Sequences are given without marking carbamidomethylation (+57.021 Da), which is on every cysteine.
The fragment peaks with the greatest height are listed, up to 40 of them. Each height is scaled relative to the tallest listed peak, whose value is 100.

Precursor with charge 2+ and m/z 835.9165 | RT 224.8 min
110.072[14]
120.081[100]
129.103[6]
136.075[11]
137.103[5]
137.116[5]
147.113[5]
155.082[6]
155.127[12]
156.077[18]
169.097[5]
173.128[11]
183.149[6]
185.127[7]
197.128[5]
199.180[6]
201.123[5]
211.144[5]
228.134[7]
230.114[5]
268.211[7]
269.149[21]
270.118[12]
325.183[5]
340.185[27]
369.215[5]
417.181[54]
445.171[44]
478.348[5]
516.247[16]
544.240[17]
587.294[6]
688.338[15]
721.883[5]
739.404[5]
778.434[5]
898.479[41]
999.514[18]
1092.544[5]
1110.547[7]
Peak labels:
y1+ +H 156.077
y3+ +GG 270.118
y4+ +F 417.181
y6+ +GI 587.294
y7+ +T 688.338
y9+ +PI 898.479
y10+ +T 999.514
b4+ 445.171
b5+ +V 544.240
y11-NH3+ 1110.547
a2+ 155.082
a5+ 516.247
internal PI-CO 183.149
internal PI 211.144
internal VQ 228.134
internal QT 230.114
internal PITG 369.215
Imm-H 110.072
Imm-F 120.081
Putative peptide: (-17.03)-QADFVQTPITGIFGGH, probability 0.99
Modifications: cyclisation to pyroglutamate on the N-terminus; Bond coverage: 9 of 15; Species: Homo sapiens; Observed mass: 1669.818 Da; Order taken from the database: Q1-F4, P8-I9, G11-I12

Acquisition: Source species: Homo sapiens. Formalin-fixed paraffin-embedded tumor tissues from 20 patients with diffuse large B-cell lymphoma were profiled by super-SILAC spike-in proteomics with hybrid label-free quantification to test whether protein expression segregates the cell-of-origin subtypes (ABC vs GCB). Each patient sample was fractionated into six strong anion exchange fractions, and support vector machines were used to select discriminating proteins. Sample details: material: formalin-fixed paraffin-embedded tumor tissue; clinical group: diffuse large B-cell lymphoma; mixed: patient tumor and super-SILAC cell line standard; extract: tryptic peptides, strong anion exchange fractionation. Which fragmentation method? HCD.